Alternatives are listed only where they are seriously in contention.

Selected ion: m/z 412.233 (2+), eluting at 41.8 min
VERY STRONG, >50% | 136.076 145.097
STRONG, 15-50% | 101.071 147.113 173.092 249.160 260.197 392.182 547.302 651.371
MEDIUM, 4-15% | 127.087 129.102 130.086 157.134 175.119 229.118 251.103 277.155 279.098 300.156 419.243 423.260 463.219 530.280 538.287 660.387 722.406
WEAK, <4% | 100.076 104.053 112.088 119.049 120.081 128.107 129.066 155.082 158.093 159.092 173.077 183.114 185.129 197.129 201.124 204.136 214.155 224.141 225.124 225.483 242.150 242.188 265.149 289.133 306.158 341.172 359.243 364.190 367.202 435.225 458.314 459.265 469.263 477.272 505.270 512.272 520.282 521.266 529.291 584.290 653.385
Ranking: {"TALDYIK": "99%"}
Modifications: none; Chemical formula: C38H62N8O12; Backbone bonds with an ion: 6 of 6; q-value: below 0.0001; Taxon: Chlamydomonas reinhardtii; Residues whose order the peaks leave open: none
Marked peaks: y1 = 147.11, y2 = 260.20, y3 = 423.26, y4 = 538.29, y5 = 651.37, y6 = 722.41, b2 = 173.09, y1-18 = 129.10, y1-17 = 130.09, y2-18 = 242.19, y4-18 = 520.28, y4-17 = 521.27, b2-18 = 155.08, a2 = 145.10, internal AL-28 = 157.13, internal AL = 185.13, internal LD-28 = 201.12, internal LD = 229.12, internal YI-28 = 249.16, internal DY-28 = 251.10, internal YI = 277.16, internal DY = 279.10, internal ALD = 300.16, internal LDY = 392.18, internal ALDY = 463.22, imm Y = 136.08

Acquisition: The sample is from Chlamydomonas reinhardtii. Sample details: strain: 21gr (CC-1690, mt+); genotype: wild type; material: cilia. Cleavage enzyme: trypsin. Instrument and fragmentation method: Q Exactive HF, HCD.